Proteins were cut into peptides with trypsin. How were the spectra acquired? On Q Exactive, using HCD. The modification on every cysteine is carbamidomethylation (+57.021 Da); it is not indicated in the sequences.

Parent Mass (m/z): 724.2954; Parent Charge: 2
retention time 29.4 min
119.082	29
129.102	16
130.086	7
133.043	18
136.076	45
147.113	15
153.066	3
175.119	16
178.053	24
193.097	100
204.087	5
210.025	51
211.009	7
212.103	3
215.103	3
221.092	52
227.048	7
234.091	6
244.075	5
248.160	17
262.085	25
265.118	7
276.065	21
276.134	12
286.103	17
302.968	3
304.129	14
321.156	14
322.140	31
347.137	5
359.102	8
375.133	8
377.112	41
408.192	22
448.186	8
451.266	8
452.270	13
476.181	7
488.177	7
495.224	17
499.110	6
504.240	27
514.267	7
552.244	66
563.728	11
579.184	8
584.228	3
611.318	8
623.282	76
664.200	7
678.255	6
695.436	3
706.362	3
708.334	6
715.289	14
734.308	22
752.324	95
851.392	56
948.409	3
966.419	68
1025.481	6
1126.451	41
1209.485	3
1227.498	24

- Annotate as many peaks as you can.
  147.113 [y1], 495.224 [y4], 552.244 [y5], 752.324 [y7], 851.392 [y8], 966.419 [y9], 1126.451 [y10], 563.728 [y10^2], 1227.498 [y11], 221.092 [b2], 322.140 [b3], 129.102 [y1-H2O], 130.086 [y1-NH3], 734.308 [y7-H2O], 948.409 [y9-H2O], 1209.485 [y11-H2O], 304.129 [b3-H2O], 579.184 [b5-H2O], 678.255 [b6-H2O], 193.097 [a2], 715.289 [p-H2O^2], 215.103 [internal DV], 234.091 [internal TC-CO], 244.075 [internal TC-H2O], 262.085 [internal TC], 265.118 [internal YT], 276.065 [internal CD], 359.102 [internal TCD-H2O], 375.133 [internal CDV], 377.112 [internal TCD], 476.181 [internal TCDV], 133.043 [C(cam) immonium], 136.076 [Y immonium]

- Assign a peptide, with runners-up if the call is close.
  1. GYTCDVAEGTCSK: good, 90%
2. GYTCDVEAGTCSK: speculative, 10%